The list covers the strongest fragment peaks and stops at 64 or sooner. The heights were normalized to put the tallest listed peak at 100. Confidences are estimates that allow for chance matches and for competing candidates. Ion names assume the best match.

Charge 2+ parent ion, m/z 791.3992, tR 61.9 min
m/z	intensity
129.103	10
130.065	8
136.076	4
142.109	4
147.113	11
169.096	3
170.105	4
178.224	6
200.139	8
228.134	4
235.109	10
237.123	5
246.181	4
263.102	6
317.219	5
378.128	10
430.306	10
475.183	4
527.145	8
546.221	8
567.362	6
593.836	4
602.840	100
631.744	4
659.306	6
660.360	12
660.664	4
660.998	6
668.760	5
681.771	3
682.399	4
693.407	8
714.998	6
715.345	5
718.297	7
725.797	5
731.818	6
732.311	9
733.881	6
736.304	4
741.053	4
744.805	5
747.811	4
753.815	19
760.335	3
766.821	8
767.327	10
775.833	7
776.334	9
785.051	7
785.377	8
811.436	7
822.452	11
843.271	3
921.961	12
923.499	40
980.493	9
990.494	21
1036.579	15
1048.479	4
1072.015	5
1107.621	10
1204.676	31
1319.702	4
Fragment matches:
147.113: y1
693.407: y5
822.452: y6
923.499: y7
1036.579: y8
1107.621: y9
1204.676: y10
602.840: y10(2+)
1319.702: y11
660.360: y11(2+)
263.102: b2
378.128: b3
475.183: b4
546.221: b5
659.306: b6
129.103: y1-H2O
593.836: y10-H2O(2+)
235.109: a2
169.096: internal-PA
200.139: internal-VQ-CO
228.134: internal-VQ
136.076: imm. Y
Matches: {"DFDPALTEYVQRK": "confident, 99%"}
Share of listed intensity explained: 53% | Backbone bonds with an ion: 8 of 12 | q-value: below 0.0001 | Precursor neutral mass: 1580.784 Da | Order not fixed by the main ion series: D1-F2, Y9-R12

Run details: The proteins underwent trypsin digestion. Acquisition: HCD on Orbitrap Fusion Lumos.